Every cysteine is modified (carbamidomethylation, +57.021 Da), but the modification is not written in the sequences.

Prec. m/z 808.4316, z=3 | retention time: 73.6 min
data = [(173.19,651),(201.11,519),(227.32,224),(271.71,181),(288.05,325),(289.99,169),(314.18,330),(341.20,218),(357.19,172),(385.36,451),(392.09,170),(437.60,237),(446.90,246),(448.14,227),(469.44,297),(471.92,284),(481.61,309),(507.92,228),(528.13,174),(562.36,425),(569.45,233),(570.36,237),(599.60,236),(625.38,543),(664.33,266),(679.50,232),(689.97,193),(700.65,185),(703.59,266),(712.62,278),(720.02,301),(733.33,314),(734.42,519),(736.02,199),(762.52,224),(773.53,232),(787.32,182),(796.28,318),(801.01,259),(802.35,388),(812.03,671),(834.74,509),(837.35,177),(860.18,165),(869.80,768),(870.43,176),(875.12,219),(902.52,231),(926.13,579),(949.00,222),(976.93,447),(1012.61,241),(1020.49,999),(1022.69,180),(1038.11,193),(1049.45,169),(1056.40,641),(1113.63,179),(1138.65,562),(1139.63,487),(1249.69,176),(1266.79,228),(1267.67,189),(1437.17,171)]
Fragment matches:
471.92,y(8)²⁺
1138.65,y(10)
1266.79,y(11)
812.03,y(15)²⁺
869.80,y(16)²⁺
926.13,y(17)²⁺
976.93,y(18)²⁺
1020.49,y(19)²⁺
201.11,b(2)
314.18,b(3)
385.36,b(4)
787.32,y(7)-H2O
801.01,b(16)-H2O²⁺
173.19,a(2)
357.19,a(4)
802.35,precursor-H2O³⁺
1139.63,y(10) iso1
Candidate peptides:
1. SLLASTLDGEAVQPVHESLSLTR [high]
Molecular formula: C104H175N29O37
Calculated monoisotopic mass: 2422.2704 Da
Precursor mass error: +1.1 ppm
Bonds covered: 10 of 22
Species: Methylorubrum extorquens
Neutral mass: 2422.273 Da
Residues the ladder does not order: S1-L2, G9-V12, P14-V15, H16-R23

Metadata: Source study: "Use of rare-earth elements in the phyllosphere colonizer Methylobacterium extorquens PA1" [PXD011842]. The biological source of the sample is Methylorubrum extorquens PA1. For digestion, trypsin was used. Instrument and fragmentation method: Orbitrap Fusion, HCD. MS2 resolution: low (0.5 m/z tolerance).